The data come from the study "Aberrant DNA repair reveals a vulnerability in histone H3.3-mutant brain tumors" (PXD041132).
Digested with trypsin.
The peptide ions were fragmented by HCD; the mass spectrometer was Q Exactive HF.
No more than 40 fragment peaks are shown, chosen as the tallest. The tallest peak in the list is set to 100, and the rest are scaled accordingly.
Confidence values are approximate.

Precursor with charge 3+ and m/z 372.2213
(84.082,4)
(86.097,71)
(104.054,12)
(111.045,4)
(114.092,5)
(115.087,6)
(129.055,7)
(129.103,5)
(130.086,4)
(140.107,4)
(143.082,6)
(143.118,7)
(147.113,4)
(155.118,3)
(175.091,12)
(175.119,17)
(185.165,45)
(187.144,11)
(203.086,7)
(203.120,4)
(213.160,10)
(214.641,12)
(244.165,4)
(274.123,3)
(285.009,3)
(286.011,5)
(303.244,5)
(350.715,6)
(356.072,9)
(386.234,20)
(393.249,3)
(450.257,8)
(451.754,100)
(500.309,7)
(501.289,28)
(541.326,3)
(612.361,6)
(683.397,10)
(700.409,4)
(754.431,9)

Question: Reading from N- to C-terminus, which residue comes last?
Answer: R, arginine.

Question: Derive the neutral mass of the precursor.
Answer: 1113.642 Da, which is the difference m/z − 1.00728 multiplied by 3.

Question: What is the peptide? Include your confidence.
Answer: LVMAAANRLR (0.99)

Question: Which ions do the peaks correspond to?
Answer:
y8++	451.754
Imm-L/I	86.097
a2	185.165
y9++	501.289
y7++	386.234
y1	175.119
Imm-M	104.054
internal MA-CO	175.091
y6-NH3	683.397
b2	213.160
y7-NH3	754.431
internal MA	203.086
y5-NH3	612.361
y6++	350.715
internal AA-CO	115.087
internal AA	143.082
y4-NH3	541.326
internal MAA	274.123

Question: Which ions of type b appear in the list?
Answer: b2.

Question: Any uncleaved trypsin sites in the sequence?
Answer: Cleavage was missed after R8, for a total of 1.